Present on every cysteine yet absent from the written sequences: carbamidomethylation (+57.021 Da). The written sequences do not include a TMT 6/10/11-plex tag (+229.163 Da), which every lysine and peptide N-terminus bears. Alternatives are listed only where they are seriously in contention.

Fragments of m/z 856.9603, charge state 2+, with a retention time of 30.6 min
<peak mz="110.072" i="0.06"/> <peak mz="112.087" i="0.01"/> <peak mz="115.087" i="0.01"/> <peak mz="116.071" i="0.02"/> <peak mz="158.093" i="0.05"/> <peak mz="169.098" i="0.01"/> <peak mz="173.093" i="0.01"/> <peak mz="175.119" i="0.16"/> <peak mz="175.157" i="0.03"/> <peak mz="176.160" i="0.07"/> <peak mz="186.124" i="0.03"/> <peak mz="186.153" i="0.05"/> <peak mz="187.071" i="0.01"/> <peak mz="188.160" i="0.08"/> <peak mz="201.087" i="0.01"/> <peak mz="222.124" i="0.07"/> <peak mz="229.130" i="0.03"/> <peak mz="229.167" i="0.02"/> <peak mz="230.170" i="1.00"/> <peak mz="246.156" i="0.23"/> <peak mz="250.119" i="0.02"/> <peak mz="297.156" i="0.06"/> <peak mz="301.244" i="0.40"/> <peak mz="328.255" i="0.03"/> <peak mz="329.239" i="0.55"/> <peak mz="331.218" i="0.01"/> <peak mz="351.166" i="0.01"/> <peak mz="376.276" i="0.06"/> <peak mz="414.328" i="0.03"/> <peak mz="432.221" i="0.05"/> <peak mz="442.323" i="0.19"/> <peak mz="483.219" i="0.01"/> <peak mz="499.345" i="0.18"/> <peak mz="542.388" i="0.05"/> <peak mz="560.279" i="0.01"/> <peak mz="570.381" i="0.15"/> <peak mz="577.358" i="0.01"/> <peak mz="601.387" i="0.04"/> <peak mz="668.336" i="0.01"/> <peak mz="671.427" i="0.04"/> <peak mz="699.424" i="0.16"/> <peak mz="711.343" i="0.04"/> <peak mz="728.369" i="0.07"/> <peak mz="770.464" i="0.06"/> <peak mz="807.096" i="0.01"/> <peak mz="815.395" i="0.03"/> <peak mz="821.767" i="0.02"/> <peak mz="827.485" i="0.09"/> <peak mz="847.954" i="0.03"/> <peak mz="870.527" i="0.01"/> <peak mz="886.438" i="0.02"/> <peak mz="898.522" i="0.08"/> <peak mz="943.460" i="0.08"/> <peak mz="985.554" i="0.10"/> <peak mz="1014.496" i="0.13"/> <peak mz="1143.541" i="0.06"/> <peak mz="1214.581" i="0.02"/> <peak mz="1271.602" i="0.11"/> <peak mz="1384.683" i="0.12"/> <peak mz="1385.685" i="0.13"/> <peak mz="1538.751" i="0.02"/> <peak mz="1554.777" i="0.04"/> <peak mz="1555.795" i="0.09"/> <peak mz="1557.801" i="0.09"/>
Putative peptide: VLGAEAGASPAQGEAR
Probability correct: 0.99
Could also be: none close
Mods: only the fixed ones | Formula: C69[13C]4H122N21[15N]O25 | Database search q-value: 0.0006 | Protein's organism: Mus musculus | Neutral mass: 1711.906 Da | Residues whose order the peaks leave open: P10-A11, G13-E14
Fragment assignments:
<peak mz="110.072" i="0.06"/> [n/a] <peak mz="112.087" i="0.01"/> [immonium R-NH3] <peak mz="115.087" i="0.01"/> [n/a] <peak mz="116.071" i="0.02"/> [n/a] <peak mz="158.093" i="0.05"/> [y1-NH3] <peak mz="169.098" i="0.01"/> [internal PA] <peak mz="173.093" i="0.01"/> [internal AE-CO] <peak mz="175.119" i="0.16"/> [y1] <peak mz="175.157" i="0.03"/> [n/a] <peak mz="176.160" i="0.07"/> [n/a] <peak mz="186.124" i="0.03"/> [n/a] <peak mz="186.153" i="0.05"/> [n/a] <peak mz="187.071" i="0.01"/> [internal GE] <peak mz="188.160" i="0.08"/> [n/a] <peak mz="201.087" i="0.01"/> [internal AE] <peak mz="222.124" i="0.07"/> [n/a] <peak mz="229.130" i="0.03"/> [y2-NH3] <peak mz="229.167" i="0.02"/> [n/a] <peak mz="230.170" i="1.00"/> [whole tag] <peak mz="246.156" i="0.23"/> [y2] <peak mz="250.119" i="0.02"/> [n/a] <peak mz="297.156" i="0.06"/> [internal PAQ] <peak mz="301.244" i="0.40"/> [a1] <peak mz="328.255" i="0.03"/> [n/a] <peak mz="329.239" i="0.55"/> [b1] <peak mz="331.218" i="0.01"/> [n/a] <peak mz="351.166" i="0.01"/> [n/a] <peak mz="376.276" i="0.06"/> [n/a] <peak mz="414.328" i="0.03"/> [a2] <peak mz="432.221" i="0.05"/> [y4] <peak mz="442.323" i="0.19"/> [b2] <peak mz="483.219" i="0.01"/> [internal PAQGE] <peak mz="499.345" i="0.18"/> [b3] <peak mz="542.388" i="0.05"/> [a4] <peak mz="560.279" i="0.01"/> [y5] <peak mz="570.381" i="0.15"/> [b4] <peak mz="577.358" i="0.01"/> [n/a] <peak mz="601.387" i="0.04"/> [n/a] <peak mz="668.336" i="0.01"/> [n/a] <peak mz="671.427" i="0.04"/> [a5] <peak mz="699.424" i="0.16"/> [b5] <peak mz="711.343" i="0.04"/> [y7-NH3] <peak mz="728.369" i="0.07"/> [y7] <peak mz="770.464" i="0.06"/> [b6] <peak mz="807.096" i="0.01"/> [n/a] <peak mz="815.395" i="0.03"/> [y8] <peak mz="821.767" i="0.02"/> [n/a] <peak mz="827.485" i="0.09"/> [b7] <peak mz="847.954" i="0.03"/> [p-H2O²⁺] <peak mz="870.527" i="0.01"/> [a8] <peak mz="886.438" i="0.02"/> [y9] <peak mz="898.522" i="0.08"/> [b8] <peak mz="943.460" i="0.08"/> [y10] <peak mz="985.554" i="0.10"/> [b9] <peak mz="1014.496" i="0.13"/> [y11] <peak mz="1143.541" i="0.06"/> [y12] <peak mz="1214.581" i="0.02"/> [y13] <peak mz="1271.602" i="0.11"/> [y14] <peak mz="1384.683" i="0.12"/> [y15] <peak mz="1385.685" i="0.13"/> [y15 M+1] <peak mz="1538.751" i="0.02"/> [n/a] <peak mz="1554.777" i="0.04"/> [n/a] <peak mz="1555.795" i="0.09"/> [n/a] <peak mz="1557.801" i="0.09"/> [n/a]

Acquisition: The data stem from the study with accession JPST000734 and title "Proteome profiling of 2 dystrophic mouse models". The analysed material came from Mus musculus. The sample: strain: C57BL/6 background; material: tibialis anterior muscle; health: mixed: healthy and Duchenne muscular dystrophy models; time: 80 weeks of age; multiplexed genotypes: wild type, mdx, mdx52 (3 mice each); fraction: IEF fraction 46. Digestion protease: trypsin. The peptide ions were fragmented by HCD; the mass spectrometer was Q Exactive.